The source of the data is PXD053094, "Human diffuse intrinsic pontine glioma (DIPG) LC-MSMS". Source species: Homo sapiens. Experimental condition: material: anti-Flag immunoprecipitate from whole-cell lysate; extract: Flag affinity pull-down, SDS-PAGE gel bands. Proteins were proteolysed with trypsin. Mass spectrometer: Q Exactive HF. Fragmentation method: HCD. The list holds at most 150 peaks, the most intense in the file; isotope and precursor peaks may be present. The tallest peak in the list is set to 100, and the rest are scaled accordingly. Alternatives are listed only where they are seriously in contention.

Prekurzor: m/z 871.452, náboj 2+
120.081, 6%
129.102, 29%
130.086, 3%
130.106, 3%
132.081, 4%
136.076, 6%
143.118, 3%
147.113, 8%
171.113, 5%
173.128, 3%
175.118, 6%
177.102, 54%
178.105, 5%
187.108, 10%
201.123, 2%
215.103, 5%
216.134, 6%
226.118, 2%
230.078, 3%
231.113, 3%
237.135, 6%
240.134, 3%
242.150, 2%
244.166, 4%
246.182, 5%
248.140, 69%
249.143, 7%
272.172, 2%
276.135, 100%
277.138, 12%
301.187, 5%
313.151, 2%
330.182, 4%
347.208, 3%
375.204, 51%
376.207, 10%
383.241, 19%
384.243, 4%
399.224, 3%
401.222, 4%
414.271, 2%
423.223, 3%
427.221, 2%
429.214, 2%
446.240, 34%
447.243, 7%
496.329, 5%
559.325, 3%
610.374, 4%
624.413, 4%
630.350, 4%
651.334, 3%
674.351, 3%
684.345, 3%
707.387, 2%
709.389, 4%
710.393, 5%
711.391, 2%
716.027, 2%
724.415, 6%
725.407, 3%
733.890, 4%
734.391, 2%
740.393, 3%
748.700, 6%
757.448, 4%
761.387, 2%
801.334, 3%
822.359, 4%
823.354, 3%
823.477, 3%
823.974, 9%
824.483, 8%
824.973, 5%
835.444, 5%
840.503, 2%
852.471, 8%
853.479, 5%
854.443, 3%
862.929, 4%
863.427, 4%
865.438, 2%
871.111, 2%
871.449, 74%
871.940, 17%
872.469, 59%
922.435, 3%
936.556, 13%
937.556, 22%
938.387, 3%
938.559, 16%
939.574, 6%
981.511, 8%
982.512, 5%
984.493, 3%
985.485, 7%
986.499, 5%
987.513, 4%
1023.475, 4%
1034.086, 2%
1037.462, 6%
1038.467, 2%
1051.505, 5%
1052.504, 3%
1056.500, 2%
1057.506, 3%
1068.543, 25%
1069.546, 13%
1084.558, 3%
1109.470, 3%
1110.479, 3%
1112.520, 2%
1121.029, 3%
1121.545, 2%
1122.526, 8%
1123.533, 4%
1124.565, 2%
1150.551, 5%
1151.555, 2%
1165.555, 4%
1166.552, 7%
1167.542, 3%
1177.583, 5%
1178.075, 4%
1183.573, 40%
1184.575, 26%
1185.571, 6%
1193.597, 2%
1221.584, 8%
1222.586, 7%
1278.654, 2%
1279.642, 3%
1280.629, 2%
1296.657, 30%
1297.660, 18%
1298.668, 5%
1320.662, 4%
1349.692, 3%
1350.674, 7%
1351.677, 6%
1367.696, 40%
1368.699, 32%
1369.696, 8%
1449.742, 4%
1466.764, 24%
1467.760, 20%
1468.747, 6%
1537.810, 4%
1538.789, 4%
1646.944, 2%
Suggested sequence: (cam)-FAVALDSEQNNIHVK
Estimated confidence: 0.85
Lower-ranked matches: none
Mods: carbamidomethylation on the N-terminus; Matched intensity: 68%; Protein match: Transcription elongation factor SPT5 (SUPT5H, O00267); Residues: 583-597; Measured neutral mass: 1740.889 Da; Order not shown by the fragments: none
Assigned peaks: 147.11 is y1; 246.18 is y2; 383.24 is y3; 496.33 is y4; 610.37 is y5; 724.42 is y6; 852.47 is y7; 981.51 is y8; 1068.54 is y9; 1183.57 is y10; 1296.66 is y11; 1367.70 is y12; 684.35 is y12^2; 1466.76 is y13; 733.89 is y13^2; 1537.81 is y14; 276.14 is b2; 375.20 is b3; 446.24 is b4; 559.33 is b5; 674.35 is b6; 761.39 is b7; 129.10 is y1-H2O; 130.09 is y1-NH3; 707.39 is y6-NH3; 835.44 is y7-NH3; 1165.56 is y10-H2O; 1166.55 is y10-NH3; 1278.65 is y11-H2O; 1349.69 is y12-H2O; 1350.67 is y12-NH3; 1449.74 is y13-NH3; 177.10 is a1; 248.14 is a2; 347.21 is a3; 862.93 is p-NH3^2; 871.45 is p^2; 143.12 is int. AV-CO; 171.11 is int. AV; 237.14 is int. HV; 242.15 is int. AVA; 399.22 is int. VALD; 120.08 is imm. F; 130.11 is y1-H2O 13C; 178.11 is a1 13C; 249.14 is a2 13C; 277.14 is b2 13C; 376.21 is b3 13C; 384.24 is y3 13C; 447.24 is b4 13C; 734.39 is y13^2 13C; 853.48 is y7 13C; 863.43 is p-NH3^2 13C; 982.51 is y8 13C; 1069.55 is y9 13C; 1184.58 is y10 13C; 1185.57 is y10 13C2; 1297.66 is y11 13C; 1298.67 is y11 13C2; 1351.68 is y12-NH3 13C; 1368.70 is y12 13C; 1369.70 is y12 13C2; 1467.76 is y13 13C